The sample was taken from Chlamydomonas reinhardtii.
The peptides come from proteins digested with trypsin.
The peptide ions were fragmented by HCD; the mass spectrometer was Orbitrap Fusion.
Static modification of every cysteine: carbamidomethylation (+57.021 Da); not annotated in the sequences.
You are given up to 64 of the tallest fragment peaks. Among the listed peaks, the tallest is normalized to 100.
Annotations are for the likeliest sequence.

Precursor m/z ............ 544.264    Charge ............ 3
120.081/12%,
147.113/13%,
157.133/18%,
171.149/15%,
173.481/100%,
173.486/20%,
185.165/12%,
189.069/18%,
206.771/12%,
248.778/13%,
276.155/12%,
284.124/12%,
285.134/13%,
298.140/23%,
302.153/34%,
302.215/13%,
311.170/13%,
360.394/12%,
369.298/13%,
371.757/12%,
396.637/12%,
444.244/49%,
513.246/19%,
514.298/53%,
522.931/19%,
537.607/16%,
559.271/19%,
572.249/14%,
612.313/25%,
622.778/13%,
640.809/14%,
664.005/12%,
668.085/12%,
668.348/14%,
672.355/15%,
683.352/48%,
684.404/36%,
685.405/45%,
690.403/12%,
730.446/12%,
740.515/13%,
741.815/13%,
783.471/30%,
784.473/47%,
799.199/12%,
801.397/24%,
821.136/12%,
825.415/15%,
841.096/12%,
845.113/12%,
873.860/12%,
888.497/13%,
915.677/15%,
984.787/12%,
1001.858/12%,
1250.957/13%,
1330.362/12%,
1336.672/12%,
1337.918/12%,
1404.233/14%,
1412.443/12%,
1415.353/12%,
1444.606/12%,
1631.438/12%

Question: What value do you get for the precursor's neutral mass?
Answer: The m/z less the proton mass (1.00728), all multiplied by 3, is 1629.770 Da.

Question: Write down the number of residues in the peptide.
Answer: It contains 14 residues.

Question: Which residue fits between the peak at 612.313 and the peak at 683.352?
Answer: The observed gap, 71.039, agrees with the residue mass of alanine (A), 71.037.

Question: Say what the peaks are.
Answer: F immonium (120.08), y1 (147.11), y2 (276.16), internal DPA (284.12), b2 (285.13), internal PAE (298.14), y4 (444.24), b4 (513.25), parent-CH4SO(3+) (522.93), y5 (559.27), b5 (612.31), y6 (672.36), b6 (683.35), y7 (801.40)

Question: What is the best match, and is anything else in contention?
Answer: HFLDVAM[+15.9949]EIDPAEK [confident]
Likely co-fragmented peptide: MGIVGLPNVGK (2+), giving b2 (189.07), b3 (302.15), y5 (514.30), y7 (684.40), y8 (783.47)